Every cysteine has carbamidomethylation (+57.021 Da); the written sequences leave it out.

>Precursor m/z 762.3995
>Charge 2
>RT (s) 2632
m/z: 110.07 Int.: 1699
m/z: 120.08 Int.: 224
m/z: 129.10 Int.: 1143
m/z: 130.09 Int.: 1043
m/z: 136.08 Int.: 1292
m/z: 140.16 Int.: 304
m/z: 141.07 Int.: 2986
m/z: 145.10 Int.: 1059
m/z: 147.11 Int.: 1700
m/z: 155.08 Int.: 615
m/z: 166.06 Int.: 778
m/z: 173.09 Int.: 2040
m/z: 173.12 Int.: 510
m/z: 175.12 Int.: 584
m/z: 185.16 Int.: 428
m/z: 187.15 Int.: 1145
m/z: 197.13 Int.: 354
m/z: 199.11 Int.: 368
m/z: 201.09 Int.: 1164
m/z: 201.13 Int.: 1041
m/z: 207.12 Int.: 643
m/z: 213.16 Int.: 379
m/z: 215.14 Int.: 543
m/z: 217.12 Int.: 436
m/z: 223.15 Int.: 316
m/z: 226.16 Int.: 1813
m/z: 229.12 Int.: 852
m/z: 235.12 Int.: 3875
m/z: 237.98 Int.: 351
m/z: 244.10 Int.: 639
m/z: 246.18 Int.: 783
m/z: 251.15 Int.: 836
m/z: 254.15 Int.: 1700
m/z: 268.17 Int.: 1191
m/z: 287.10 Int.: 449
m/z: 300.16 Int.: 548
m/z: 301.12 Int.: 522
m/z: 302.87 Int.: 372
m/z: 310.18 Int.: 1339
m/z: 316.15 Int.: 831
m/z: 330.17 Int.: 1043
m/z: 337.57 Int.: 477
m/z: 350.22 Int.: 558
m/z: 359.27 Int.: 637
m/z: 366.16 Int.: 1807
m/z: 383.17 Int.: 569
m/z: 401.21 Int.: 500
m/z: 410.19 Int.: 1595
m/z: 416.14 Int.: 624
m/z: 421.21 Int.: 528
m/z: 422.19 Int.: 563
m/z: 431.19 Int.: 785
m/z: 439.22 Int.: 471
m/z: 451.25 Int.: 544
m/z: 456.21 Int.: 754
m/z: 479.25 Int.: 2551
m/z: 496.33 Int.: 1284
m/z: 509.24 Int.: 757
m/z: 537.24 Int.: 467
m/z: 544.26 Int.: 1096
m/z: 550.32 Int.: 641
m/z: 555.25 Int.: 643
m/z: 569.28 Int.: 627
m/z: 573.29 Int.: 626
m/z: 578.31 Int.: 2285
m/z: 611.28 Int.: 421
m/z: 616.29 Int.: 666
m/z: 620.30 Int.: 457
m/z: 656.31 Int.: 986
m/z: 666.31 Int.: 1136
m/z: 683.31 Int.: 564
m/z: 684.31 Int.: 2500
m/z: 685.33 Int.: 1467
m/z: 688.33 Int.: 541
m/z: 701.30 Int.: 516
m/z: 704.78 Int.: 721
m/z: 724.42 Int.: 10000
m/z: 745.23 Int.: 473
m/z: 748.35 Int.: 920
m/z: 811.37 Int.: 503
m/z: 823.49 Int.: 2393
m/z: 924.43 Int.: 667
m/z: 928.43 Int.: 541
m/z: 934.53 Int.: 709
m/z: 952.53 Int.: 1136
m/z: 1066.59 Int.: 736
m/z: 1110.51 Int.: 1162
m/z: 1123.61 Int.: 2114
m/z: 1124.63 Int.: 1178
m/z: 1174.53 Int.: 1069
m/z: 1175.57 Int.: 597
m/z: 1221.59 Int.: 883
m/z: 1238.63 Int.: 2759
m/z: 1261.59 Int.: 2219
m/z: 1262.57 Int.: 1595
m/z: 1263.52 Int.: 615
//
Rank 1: ATLDGNEVPMHLVK [high, 99%]
Modified residues: none
Calculated monoisotopic mass: 1522.7814 Da
Explained intensity: 44%
Bond coverage: 11 of 13
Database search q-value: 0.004
Observed mass: 1522.784 Da
Cleavage: one end was not made by the enzyme
Stretches of unproven order: A1-T2, P9-M10
Annotation: y6 724.42, y11 1238.63, PMHL internal 479.25, y7 823.49, b12-17 1261.59, y10 1123.61, b2 173.09, PMH internal 366.16, y1 147.11, immonium H 110.07, y4 496.33, b3-18 268.17, y1-18 129.10, y8 952.53, a2 145.10, y1-17 130.09, TLD internal 330.17, y11-17 1221.59, y2 246.18, y9 1066.59, y8-18 934.53, b6-17 555.25, y3 359.27, b2-18 155.08, b7-18 683.31, HLV internal 350.22, GNE internal 301.12, b7 701.30, b4 401.21, DGN internal 287.10

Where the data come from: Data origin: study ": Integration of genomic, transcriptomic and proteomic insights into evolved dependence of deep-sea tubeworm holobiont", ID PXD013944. Recorded for this sample: organism: Paraescarpia echinospica with endosymbiont; material: trophosome; setting: deep-sea cold seep. Proteolysis was carried out with trypsin. Measurements were performed with LTQ Orbitrap as the instrument.